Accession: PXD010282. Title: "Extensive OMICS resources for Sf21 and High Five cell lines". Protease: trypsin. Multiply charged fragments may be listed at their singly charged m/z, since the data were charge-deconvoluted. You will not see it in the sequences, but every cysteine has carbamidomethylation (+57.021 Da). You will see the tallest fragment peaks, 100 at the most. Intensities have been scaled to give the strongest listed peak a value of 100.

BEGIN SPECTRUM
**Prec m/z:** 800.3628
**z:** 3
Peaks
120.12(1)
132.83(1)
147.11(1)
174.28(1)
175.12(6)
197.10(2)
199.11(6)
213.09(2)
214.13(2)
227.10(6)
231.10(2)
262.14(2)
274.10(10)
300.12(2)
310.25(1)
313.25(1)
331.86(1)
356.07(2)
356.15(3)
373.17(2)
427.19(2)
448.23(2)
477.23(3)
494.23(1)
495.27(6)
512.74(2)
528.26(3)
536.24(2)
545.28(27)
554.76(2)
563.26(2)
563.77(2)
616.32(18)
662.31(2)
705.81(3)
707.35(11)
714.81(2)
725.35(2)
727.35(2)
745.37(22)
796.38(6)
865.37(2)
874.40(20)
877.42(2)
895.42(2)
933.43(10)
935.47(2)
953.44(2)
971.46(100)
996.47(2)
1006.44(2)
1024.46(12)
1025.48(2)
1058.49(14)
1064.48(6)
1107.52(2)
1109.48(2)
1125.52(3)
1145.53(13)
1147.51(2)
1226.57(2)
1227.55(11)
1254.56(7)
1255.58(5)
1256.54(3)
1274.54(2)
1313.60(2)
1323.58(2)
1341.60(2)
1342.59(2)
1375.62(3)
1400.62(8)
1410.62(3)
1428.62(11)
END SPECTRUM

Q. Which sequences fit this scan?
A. GRPPSPDSTETESSPEEAPSWR
ID confidence: 0.99

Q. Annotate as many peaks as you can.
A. 175.12 -> y1+; 197.10 -> b2-NH3+; 199.11 -> int(PE-CO); 213.09 -> int(PD); 214.13 -> b2+; 227.10 -> int(PE); 231.10 -> int(TE); 300.12 -> int(SPD); 356.15 -> int(PEE); 448.23 -> y3+; 477.23 -> y8-H2O++; 494.23 -> int(PPSPD); 495.27 -> b5+; 512.74 -> b10++; 528.26 -> y4-NH3+; 545.28 -> y4+; 563.26 -> b11++; 616.32 -> y5+; 662.31 -> b13-H2O++; 705.81 -> b14-H2O++; 707.35 -> b7+; 714.81 -> b14++; 727.35 -> y6-H2O+; 745.37 -> y6+; 874.40 -> y7+; 877.42 -> b9-H2O+; 895.42 -> b9+; 953.44 -> y8-H2O+; 971.46 -> y8+; 996.47 -> a10+; 1024.46 -> b10+; 1058.49 -> y9+; 1107.52 -> b11-H2O+; 1125.52 -> b11+; 1145.53 -> y10+; 1254.56 -> b12+; 1256.54 -> y11-H2O+; 1274.54 -> y11+; 1313.60 -> a13+; 1323.58 -> b13-H2O+; 1341.60 -> b13+; 1375.62 -> y12+; 1400.62 -> a14+; 1410.62 -> b14-H2O+; 1428.62 -> b14+

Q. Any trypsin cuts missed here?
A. There are none.